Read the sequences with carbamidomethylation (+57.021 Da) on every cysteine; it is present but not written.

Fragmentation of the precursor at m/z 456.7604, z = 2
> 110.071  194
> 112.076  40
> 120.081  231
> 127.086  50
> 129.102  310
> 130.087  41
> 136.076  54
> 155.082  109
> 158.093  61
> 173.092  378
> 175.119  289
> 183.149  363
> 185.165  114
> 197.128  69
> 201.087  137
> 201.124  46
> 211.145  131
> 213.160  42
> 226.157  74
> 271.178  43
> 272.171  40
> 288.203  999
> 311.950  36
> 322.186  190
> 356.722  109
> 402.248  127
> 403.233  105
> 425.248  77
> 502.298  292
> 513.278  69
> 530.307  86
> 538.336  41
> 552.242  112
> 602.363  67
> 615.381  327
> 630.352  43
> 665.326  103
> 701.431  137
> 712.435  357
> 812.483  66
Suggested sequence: AEPLVDIR
Confidence in the match: 99%
Close rivals: nothing close
Intensity explained: 61% | Bonds covered: 6 of 7 | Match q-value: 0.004 | Protein match: Multimerin-2 (MMRN2, Q9H8L6) | Protein's organism: Homo sapiens | Measured neutral mass: 911.506 Da | Order taken from the database: A1-E2
Peak assignments: 288.203 [y2], 173.092 [a2], 183.149 [PL-CO internal], 712.435 [y6], 615.381 [y5], 502.298 [y4], 175.119 [y1], 201.087 [b2], 211.145 [PL internal], 185.165 [LV-CO internal], 356.722 [y6++], 403.233 [y3], 158.093 [y1-NH3], 271.178 [y2-NH3], 213.160 [LV internal]

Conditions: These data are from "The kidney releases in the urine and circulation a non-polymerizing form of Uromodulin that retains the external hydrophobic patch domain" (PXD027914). The sample is from Homo sapiens. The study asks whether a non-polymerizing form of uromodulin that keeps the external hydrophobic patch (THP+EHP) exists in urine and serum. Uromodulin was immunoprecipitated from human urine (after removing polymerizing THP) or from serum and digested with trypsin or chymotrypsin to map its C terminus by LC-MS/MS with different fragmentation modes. Protease for the digest: trypsin. Fragment ions were generated by HCD.